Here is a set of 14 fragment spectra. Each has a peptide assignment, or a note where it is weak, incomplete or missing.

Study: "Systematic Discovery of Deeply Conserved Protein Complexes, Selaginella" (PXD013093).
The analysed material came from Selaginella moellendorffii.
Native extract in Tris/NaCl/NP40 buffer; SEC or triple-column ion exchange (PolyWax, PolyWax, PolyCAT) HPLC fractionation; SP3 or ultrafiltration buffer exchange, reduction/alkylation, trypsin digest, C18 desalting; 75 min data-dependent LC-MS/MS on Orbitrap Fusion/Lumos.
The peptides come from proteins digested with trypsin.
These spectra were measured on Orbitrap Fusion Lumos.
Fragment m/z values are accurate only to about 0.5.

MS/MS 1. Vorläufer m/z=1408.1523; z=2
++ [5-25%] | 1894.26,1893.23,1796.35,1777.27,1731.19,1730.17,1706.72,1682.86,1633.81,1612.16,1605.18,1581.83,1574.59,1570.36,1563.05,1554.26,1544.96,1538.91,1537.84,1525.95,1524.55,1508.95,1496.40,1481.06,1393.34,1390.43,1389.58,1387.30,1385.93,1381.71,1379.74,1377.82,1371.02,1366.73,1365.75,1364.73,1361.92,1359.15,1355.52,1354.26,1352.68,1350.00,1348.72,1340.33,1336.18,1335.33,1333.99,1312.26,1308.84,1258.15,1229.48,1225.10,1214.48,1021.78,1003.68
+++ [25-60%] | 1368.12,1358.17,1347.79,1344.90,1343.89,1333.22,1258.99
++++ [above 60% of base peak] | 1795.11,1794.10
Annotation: y15 (1581.83) | y17 +PD (1794.10) | y18 +V (1893.23) | b9 (1021.78) | y13-18 (1377.82) | b9-18 or y19^2 (1003.68) | y17 iso1 (1795.11) | y18 iso1 (1894.26)
Best match: ATSAEWYLVPDGEQM(ox)PFQGDITASGK via the M+1 peak, doubtful
Observed mass: 2814.290 Da (M+1 peak)

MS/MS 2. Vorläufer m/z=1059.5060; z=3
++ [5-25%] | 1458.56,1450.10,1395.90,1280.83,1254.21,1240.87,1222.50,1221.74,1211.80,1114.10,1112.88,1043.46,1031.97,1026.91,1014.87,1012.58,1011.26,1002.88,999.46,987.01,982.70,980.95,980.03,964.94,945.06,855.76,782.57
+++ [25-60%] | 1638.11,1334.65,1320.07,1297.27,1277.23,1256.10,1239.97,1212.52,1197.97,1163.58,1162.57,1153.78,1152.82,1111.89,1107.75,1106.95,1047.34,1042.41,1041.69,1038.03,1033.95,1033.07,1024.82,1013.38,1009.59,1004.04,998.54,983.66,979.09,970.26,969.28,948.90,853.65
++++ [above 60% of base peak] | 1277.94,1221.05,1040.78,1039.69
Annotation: y6 (782.57) | y7 +A (853.65) | y8 +E (982.70) | y9 +G (1039.69) | y10 +L (1152.82) | y11 +Q (1280.83) | y12 +N(deam) (1395.90) | y17^2 (1033.95) | y21^2 (1254.21) | b10 (1111.89) | b11 +Q (1239.97) | b17^2 (1013.38) | b22^2 (1256.10) | b25^2 +EFE (1458.56) | b10 iso1 (1112.88) | y10 iso1 (1153.78) | b11 iso1 (1240.87)
Best match: KIEEAVEQAIQWLDQN(deam)QLGEADEFEDK, doubtful; KIEEAVEQAIQWLDQ(deam)NQLGEADEFEDK, doubtful; KIEEAVEQAIQ(deam)WLDQNQLGEADEFEDK, doubtful; KIEEAVEQAIQWLDQNQLGEADEFEDK via the M+1 peak, doubtful
Observed mass: 3175.496 Da

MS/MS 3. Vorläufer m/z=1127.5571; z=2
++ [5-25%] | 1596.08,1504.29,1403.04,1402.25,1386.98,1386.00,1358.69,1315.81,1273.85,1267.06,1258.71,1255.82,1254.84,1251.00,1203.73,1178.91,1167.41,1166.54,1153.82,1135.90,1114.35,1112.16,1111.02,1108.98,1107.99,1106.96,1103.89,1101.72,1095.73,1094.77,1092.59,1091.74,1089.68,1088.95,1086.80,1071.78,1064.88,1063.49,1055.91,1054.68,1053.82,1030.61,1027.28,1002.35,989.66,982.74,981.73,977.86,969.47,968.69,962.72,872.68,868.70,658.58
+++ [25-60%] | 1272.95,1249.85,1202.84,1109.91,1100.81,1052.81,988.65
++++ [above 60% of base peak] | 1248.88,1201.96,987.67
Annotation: y5 (658.58) | y7 +DV (872.68) | y8 +D (987.67) | y9 +I (1100.81) | y10 +T (1201.96) | y11 +A (1272.95) | y12 +L (1386.00) | y16^2 (977.86) | b7 (868.70) | b8 +L (981.73) | b9 +A (1052.81) | b10 +T (1153.82) | b14 (1596.08) | y11-18 (1254.84) | y16-18^2 (968.69) | b10-18 (1135.90) | b11-18 (1248.88) | b8 iso1 (982.74) | y8 iso1 (988.65) | b9 iso1 (1053.82) | y9 iso1 (1101.72) | y10 iso1 (1202.84) | b11-18 iso1 (1249.85) | y11 iso1 (1273.85) | y12 iso1 (1386.98)
Best match: DLAYLYELATIDDVYNAYK via the M+1 peak, leaning
Observed mass: 2253.100 Da (M+1 peak)

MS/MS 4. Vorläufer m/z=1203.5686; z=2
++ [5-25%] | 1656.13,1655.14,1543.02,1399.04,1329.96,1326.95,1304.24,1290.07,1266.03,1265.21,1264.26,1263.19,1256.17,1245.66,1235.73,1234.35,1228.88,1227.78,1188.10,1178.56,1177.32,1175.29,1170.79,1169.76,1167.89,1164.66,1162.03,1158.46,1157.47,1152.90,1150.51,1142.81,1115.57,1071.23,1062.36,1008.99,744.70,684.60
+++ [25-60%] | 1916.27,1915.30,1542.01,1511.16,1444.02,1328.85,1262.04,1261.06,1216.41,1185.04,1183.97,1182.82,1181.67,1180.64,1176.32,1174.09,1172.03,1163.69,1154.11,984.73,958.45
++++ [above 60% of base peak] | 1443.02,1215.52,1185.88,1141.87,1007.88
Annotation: y10 (984.73) | y11 +W (1170.79) | y12 +G (1227.78) | y13 +T (1328.85) | y14 +N (1443.02) | y15 +V (1542.01) | y16 +L (1655.14) | y21^2 (1071.23) | b12 (1235.73) | y12 iso1 (1228.88) | y13 iso1 (1329.96) | y14 iso1 (1444.02) | y15 iso1 (1543.02) | y16 iso1 (1656.13)
Best match: TYGATAWLVNTGWTGGSYGVGMR via the M+1 peak, tentative
Observed mass: 2405.123 Da (M+1 peak)

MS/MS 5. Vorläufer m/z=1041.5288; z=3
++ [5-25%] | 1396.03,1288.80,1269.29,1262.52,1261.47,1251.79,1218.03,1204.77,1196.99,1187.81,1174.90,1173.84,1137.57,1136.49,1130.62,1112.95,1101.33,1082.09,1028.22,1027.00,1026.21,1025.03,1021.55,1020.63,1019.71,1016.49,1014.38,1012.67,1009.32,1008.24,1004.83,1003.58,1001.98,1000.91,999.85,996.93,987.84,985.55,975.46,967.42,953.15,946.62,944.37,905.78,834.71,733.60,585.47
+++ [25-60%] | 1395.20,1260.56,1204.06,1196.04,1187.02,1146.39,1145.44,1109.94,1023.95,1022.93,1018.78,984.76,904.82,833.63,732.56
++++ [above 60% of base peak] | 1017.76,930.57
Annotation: y5 (585.47) | y7 +TF (833.63) | y8 +A (904.82) | y9 +I (1017.76) | y12 +ASI (1288.80) | y18^2 (975.46) | b10 (1173.84) | b17^2 (953.15) | b18^2 +S (996.93) | b20^2 +II (1109.94) | b21^2 +A (1145.44) | b23^2 +TF (1269.29) | y6 or b6 (732.56) | y22^2 or b22^2 (1196.04) | y7 iso1 (834.71) | y8 iso1 (905.78) | y9 iso1 (1018.78)
Best match: IFQSQQVEGRPVDM(ox)DSASIIATFPAELR via the M+1 peak, leaning; IFQSQQ(deam)VEGRPVDM(ox)DSASIIATFPAELR, doubtful
Either deamidation, or the instrument picked a heavier isotope.
Observed mass: 3121.565 Da (M+1 peak)

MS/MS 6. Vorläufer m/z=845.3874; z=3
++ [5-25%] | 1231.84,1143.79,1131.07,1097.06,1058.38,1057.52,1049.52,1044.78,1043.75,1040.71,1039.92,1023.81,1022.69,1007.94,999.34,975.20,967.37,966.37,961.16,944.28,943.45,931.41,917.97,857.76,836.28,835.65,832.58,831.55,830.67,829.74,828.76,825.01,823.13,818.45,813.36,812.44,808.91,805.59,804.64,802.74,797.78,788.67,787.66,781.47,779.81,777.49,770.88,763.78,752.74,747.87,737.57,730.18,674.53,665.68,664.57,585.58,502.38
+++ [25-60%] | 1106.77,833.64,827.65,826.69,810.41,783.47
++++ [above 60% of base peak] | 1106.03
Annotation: y7 (943.45) | y11^2 (674.53) | y12^2 +F (747.87) | y15^2 +YND (944.28) | y16^2 +Q (1007.94) | y17^2 +V (1057.52) | y18^2 +P (1106.03) | b16^2 (917.97) | y6-18 (810.41) | b5-18 (502.38) | b17-18^2 (966.37) | y19^3 or a7 (783.47)
Best match: EGHPVQYNDFGAFQ(deam)DKDFYQK, doubtful
Observed mass: 2533.140 Da

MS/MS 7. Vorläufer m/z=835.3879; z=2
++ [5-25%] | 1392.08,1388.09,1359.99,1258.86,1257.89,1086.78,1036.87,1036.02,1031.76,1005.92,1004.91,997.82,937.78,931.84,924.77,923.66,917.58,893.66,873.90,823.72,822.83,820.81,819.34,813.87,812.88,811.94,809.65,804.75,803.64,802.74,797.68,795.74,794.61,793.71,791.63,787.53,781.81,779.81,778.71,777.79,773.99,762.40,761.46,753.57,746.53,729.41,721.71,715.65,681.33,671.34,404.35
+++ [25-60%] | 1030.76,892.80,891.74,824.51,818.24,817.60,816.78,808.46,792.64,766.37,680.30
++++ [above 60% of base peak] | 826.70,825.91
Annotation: y3 +QTR (404.35) | y6 +QYI (808.46) | y7 +D (923.66) | y8 +Y (1086.78) | y12^2 (761.46) | b6 (746.53) | b6-17 (729.41) | y5 or y11^2 (680.30) | p-18^2 (825.91) | y6 iso1 (809.65)
Best match: FYTGNYDQYIQTR via the M+1 peak, confident
Chemical formula: C76H105N19O24; Calculated monoisotopic mass: 1667.7580 Da; Share of listed intensity explained: 23%; Observed mass: 1668.761 Da (M+1 peak)

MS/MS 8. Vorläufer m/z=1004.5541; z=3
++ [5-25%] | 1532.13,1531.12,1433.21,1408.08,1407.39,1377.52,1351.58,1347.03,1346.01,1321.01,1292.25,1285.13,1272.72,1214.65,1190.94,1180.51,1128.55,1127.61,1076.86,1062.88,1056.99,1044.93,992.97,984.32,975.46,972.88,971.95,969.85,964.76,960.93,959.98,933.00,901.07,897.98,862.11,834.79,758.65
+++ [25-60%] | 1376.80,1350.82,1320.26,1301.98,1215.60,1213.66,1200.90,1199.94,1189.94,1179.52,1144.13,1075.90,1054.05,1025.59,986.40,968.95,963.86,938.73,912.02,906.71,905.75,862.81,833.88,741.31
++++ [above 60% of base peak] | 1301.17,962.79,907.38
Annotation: y8 (758.65) | y9 +F (905.75) | y10 +G (962.79) | y11 +L (1075.90) | y12 +N (1189.94) | y14 +GV (1346.01) | y16 +GQ(deam) (1532.13) | y19^2 +PLA (907.38) | y23^2 (1144.13) | y25^2 +AA (1215.60) | y28^2 +VGD (1350.82) | y29^3 +L (938.73) | b11 (1062.88) | b12 +H (1199.94) | b15^2 +PLA (741.31) | b27^2 (1285.13) | b18^2 or b9 (862.81) | y11 iso1 (1076.86) | y12 iso1 (1190.94) | b12 iso1 (1200.90) | y14 iso1 (1347.03)
Best match: VVLVGDAAHTVHPLAGQ(deam)GVNLGFGDAAALIK, leaning
Observed mass: 3010.640 Da

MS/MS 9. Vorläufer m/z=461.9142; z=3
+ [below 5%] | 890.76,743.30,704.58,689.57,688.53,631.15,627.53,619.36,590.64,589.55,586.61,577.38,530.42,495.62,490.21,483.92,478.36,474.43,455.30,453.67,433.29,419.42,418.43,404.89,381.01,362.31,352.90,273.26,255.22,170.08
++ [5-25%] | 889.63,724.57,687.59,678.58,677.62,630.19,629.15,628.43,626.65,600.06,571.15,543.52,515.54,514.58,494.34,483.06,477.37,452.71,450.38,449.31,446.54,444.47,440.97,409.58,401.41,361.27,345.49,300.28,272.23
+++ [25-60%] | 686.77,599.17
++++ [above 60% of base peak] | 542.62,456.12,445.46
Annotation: y3 +LLR (401.41) | y4 +E (530.42) | y5 +F (677.62) | y7^2 +PD (445.46) | y9^2 +GH (542.62) | y10^2 +I (599.17) | b2 +WI (300.28) | b4 +GH (494.34) | a2 (272.23) | y5 iso1 (678.58)
Best match: WIGHPDFELLR via the M+1 peak, confident
Chemical formula: C66H95N17O16; Calculated monoisotopic mass: 1381.7143 Da; Share of listed intensity explained: 38%; Observed mass: 1382.721 Da (M+1 peak)

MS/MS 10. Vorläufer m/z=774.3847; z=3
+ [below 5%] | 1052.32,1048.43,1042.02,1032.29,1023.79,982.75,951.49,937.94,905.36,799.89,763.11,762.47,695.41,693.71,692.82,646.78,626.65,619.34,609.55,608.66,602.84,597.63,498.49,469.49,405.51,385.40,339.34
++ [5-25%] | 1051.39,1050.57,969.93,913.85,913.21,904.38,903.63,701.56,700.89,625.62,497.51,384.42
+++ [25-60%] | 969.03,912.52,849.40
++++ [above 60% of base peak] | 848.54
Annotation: nothing assigned
Best match: no reliable match
Observed mass: 2320.132 Da

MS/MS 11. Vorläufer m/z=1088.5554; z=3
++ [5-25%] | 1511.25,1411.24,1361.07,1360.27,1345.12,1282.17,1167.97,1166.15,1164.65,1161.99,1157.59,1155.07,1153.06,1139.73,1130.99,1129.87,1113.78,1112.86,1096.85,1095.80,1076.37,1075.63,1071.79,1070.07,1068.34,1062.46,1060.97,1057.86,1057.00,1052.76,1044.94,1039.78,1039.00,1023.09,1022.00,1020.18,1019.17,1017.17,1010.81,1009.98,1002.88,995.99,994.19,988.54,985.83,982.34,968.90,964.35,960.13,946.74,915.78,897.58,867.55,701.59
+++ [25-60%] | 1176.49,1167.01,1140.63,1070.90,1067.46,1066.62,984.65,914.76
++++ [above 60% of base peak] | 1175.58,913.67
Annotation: y6 (701.59) | y8 +PD (913.67) | y9 +A (984.65) | y10 +Q (1112.86) | b11 (1070.90) | b18^2 (968.90) | b19^2 +T (1019.17) | b20^2 +L (1075.63) | b21^2 +Q (1139.73) | b22^2 +A (1175.58) | y8 iso1 (914.76) | y9 iso1 (985.83) | b11 iso1 (1071.79) | y10 iso1 (1113.78)
Best match: GWGGNAGEVLEM(ox)IHLLLETLQAPDPNTLEK via the M+2 peak, leaning; GWGGN(deam)AGEVLEM(ox)IHLLLETLQAPDPNTLEK via the M+1 peak, doubtful
Either deamidation, or the instrument picked a heavier isotope.
Observed mass: 3262.644 Da (M+2 peak)

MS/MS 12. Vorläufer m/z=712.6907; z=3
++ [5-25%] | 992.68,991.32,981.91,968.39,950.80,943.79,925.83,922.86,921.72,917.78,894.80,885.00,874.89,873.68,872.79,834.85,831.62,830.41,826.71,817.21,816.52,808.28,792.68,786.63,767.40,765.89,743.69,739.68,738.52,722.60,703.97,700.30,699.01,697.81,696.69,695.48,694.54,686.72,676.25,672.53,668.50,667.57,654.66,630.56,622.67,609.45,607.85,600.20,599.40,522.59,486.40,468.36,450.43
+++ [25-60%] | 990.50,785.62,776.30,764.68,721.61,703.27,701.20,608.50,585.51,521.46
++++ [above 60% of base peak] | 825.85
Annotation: y4 (450.43) | y5 +A (521.46) | y6 +S (608.50) | y7 +I (721.61) | y8 +A (792.68) | y9 +E (921.72) | y10 +A (992.68) | y14^2 (676.25) | y16^2 +EA (776.30) | y17^2 +V (825.85) | y19^2 +SL (925.83) | b5 (486.40) | b6 +V (585.51) | b8 +EA (785.62) | b14^2 (672.53) | b16^2 +AI (764.68) | b17^2 +S (808.28) | y5 iso1 (522.59) | y6 iso1 (609.45) | y7 iso1 (722.60) | b8 iso1 (786.63) | y9 iso1 (922.86)
Best match: GVESLVEASAAEAEAISATMAK via the M+1 peak, confident
Chemical formula: C89H151N23O35S; Calculated monoisotopic mass: 2134.0464 Da; Share of listed intensity explained: 46%; Observed mass: 2135.050 Da (M+1 peak)

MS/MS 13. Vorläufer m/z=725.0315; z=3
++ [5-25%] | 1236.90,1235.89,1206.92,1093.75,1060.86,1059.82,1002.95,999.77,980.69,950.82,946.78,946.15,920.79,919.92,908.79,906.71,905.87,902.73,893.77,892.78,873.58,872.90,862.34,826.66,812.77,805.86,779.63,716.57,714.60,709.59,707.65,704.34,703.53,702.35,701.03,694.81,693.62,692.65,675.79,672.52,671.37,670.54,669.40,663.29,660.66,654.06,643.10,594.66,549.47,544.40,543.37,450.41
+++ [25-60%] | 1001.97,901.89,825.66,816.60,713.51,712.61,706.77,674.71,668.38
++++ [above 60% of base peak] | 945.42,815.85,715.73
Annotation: y3 +FQR (450.41) | y4 +V (549.47) | y5 +Y (712.61) | y6 +L (825.66) | y13^2 (815.85) | y15^2 +GD (901.89) | y16^2 +S (945.42) | y17^2 +L (1001.97) | y17^3 (668.38) | b6 (543.37) | b10 (980.69) | b13^2 +M(ox)GY (674.71) | b15^2 +LY (812.77) | b16^2 +V (862.34) | b18^2 +FQ (999.77) | y6 iso1 (826.66)
Best match: VALSGDPPKDM(ox)GYLYVFQR via the M+1 peak, confident
Chemical formula: C99H150N24O29S; Calculated monoisotopic mass: 2171.0721 Da; Share of listed intensity explained: 41%; Observed mass: 2172.073 Da (M+1 peak)

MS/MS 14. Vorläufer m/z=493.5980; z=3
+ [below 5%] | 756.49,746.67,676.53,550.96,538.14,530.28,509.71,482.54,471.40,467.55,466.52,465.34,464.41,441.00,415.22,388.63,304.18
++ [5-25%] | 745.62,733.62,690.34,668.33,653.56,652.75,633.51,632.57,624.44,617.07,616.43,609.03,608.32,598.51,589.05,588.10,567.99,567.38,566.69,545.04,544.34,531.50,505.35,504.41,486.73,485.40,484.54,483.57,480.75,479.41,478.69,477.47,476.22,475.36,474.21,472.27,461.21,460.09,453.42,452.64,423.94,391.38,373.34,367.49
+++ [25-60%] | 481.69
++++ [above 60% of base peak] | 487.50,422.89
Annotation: y3 +SER (391.38) | y4 +L (504.41) | y5 +Q (632.57) | y6 +T (733.62) | b6 (598.51) | b7 +F (745.62) | b10^2 +TQL (544.34) | b11^2 +S (588.10) | b12^2 or y12-18^2 (652.75) | p-18^3 (487.50) | y5 iso1 (633.51) | b7 iso1 (746.67)
Best match: RLEAAGFTQLSER via the M+1 peak, fairly confident
Chemical formula: C63H104N20O21; Calculated monoisotopic mass: 1476.7685 Da; Share of listed intensity explained: 25%; Observed mass: 1477.772 Da (M+1 peak)